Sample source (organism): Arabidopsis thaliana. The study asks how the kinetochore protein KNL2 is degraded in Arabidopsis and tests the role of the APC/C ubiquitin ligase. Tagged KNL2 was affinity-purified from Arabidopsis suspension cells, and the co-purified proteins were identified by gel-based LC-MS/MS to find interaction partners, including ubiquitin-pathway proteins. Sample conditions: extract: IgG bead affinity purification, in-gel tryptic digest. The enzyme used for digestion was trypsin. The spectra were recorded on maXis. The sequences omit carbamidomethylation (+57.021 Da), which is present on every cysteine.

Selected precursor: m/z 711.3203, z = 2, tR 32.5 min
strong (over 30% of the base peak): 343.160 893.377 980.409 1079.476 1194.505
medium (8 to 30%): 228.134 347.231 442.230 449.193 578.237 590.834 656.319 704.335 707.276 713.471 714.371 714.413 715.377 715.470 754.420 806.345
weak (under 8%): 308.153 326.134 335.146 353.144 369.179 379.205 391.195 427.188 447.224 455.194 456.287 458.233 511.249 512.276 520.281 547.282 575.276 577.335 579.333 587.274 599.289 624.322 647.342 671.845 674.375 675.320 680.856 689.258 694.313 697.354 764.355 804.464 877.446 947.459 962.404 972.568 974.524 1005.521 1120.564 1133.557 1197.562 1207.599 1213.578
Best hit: NLDVSSVEENCR
Estimated probability: 99%
Modified residues: only the fixed ones; Formula: C55H92N18O24S; Residues the ladder does not order: N1-L2, C11-R12
Ion assignments: {"980.41": "y8", "1194.51": "y10", "343.16": "b3", "1079.48": "y9", "893.38": "y7", "707.28": "y5", "228.13": "b2", "806.35": "y6", "578.24": "y4", "442.23": "b4", "449.19": "y3", "326.13": "b3-NH3", "511.25": "b5-H2O", "335.15": "y2", "962.40": "y8-H2O", "697.35": "b7-H2O"}